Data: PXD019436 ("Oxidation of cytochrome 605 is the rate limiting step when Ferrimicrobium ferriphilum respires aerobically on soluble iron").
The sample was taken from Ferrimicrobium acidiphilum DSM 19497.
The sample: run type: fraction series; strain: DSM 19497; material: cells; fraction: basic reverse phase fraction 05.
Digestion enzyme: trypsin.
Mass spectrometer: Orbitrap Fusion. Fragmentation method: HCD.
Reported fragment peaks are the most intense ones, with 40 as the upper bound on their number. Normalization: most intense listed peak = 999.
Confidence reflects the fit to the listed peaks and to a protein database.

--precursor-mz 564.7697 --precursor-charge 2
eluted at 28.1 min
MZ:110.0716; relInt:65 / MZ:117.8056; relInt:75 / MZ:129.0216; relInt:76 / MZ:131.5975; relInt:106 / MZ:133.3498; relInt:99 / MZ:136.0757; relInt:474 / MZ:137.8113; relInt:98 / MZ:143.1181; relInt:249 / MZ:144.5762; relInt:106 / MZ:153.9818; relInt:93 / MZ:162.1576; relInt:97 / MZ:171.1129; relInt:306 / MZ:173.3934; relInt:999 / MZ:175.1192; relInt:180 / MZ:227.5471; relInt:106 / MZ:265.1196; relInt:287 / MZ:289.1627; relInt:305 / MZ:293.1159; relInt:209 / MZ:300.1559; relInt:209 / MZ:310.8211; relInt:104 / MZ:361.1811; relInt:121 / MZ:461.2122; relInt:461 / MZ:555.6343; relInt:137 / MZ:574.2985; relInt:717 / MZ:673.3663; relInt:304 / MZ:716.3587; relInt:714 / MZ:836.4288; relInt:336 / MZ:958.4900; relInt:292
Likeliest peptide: EYYVLGDNR
Est. probability: 99%
PTMs: none | Mass error: +0.1 ppm | Cleavages seen: 6 of 8 | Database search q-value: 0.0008 | Protein: Signal peptidase I (sipT, A0A0D8FXK4) | Protein positions: 153-161 | Species: Ferrimicrobium acidiphilum | Neutral mass: 1127.525 Da | Order not fixed by the main ion series: E1-Y2, G6-D7
Fragment matches: 175.1192 is y1, 289.1627 is y2, 461.2122 is y4, 574.2985 is y5, 673.3663 is y6, 836.4288 is y7, 293.1159 is b2, 265.1196 is a2, 143.1181 is int. LG-CO, 171.1129 is int. LG, 136.0757 is imm(Y)